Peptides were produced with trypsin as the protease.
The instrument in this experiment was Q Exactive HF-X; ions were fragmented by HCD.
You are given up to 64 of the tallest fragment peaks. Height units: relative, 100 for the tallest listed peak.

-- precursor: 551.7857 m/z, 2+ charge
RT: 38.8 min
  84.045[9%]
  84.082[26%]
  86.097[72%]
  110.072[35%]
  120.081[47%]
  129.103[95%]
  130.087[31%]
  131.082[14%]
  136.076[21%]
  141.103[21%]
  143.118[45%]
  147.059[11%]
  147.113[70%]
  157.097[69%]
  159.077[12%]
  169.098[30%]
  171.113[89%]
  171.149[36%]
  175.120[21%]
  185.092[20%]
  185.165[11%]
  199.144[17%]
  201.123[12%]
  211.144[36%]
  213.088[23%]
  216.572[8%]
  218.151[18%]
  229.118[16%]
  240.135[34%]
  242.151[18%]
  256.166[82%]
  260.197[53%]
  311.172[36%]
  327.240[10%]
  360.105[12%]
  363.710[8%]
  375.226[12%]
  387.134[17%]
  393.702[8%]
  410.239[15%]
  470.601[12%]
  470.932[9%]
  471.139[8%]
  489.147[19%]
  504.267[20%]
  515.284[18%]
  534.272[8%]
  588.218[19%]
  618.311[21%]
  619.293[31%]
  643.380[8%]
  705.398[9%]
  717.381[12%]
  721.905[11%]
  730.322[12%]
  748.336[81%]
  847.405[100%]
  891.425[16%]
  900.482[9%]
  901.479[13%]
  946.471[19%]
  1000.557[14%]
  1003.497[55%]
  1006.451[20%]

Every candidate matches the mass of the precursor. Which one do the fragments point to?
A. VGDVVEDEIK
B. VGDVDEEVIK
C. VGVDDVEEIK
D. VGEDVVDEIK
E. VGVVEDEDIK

E; VGVVEDEDIK. Matched b and y fragment ions: 6 for A, 5 for B, 7 for C, 6 for D and 11 for E.

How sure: 0.99
Ion assignments: 84.045 -> imm(E-H2O) | 84.082 -> imm(K-NH3) | 86.097 -> imm(L/I) | 129.103 -> a2 | 130.087 -> y1-NH3 | 147.113 -> y1 | 157.097 -> b2 | 171.149 -> int. VV-CO | 199.144 -> int. VV | 201.123 -> int. VE-CO | 229.118 -> int. VE | 256.166 -> b3 | 260.197 -> y2 | 360.105 -> int. DED | 375.226 -> y3 | 489.147 -> int. EDED | 504.267 -> y4 | 619.293 -> y5 | 730.322 -> y6-H2O | 748.336 -> y6 | 847.405 -> y7 | 946.471 -> y8 | 1003.497 -> y9
Likely interfering peptide: VAAPAAAVVAADKPAAEK (3+, m/z 550.65): 171.113 -> b2 | 242.151 -> b3 | 410.239 -> b5 | 515.284 -> y5 | 643.380 -> y6 | 900.482 -> y9